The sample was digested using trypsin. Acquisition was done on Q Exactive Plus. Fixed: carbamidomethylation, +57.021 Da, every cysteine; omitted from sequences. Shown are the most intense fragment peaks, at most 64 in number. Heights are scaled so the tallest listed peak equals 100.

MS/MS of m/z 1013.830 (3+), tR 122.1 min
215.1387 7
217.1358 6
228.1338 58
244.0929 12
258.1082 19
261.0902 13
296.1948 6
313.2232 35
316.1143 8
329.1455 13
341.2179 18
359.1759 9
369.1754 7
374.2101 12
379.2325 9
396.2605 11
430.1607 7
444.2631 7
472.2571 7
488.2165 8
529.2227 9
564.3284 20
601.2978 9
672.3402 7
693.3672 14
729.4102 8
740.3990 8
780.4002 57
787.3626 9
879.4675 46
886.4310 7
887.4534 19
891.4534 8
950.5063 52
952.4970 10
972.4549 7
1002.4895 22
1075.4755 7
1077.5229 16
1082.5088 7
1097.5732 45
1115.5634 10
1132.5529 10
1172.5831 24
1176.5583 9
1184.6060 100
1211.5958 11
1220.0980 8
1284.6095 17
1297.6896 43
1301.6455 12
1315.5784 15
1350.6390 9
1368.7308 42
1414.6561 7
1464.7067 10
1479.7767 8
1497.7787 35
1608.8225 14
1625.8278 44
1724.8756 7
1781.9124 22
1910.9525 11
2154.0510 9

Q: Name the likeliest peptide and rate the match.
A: LGGLMEADVNEEGVQEALSFAVSEFNKR (firm)

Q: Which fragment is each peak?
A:
- y4, 564.3284
- y5, 693.3672
- y6, 780.4002
- y7, 879.4675
- y8, 950.5063
- y9, 1097.5732
- y10, 1184.6060
- y11, 1297.6896
- y12, 1368.7308
- y13, 1497.7787
- y14, 1625.8278
- y15, 1724.8756
- y16, 1781.9124
- y16^2+, 891.4534
- y17, 1910.9525
- y19, 2154.0510
- y19^2+, 1077.5229
- y22^2+, 1220.0980
- y23^2+, 1284.6095
- b3, 228.1338
- b4, 341.2179
- b5, 472.2571
- b6, 601.2978
- b7, 672.3402
- b8, 787.3626
- b9, 886.4310
- b13, 1315.5784
- b14, 1414.6561
- y13-H2O, 1479.7767
- y14-NH3, 1608.8225
- y22-NH3^2+, 1211.5958
- a4, 313.2232
- a5, 444.2631
- internal NE, 244.0929
- internal QE, 258.1082
- internal ME, 261.0902
- internal EAD, 316.1143
- internal DVN, 329.1455
- internal GGLM, 359.1759

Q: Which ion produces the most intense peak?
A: Ion: y10. m/z: 1184.6060. Corresponds to the last 10 residues (SFAVSEFNKR), charge 1+.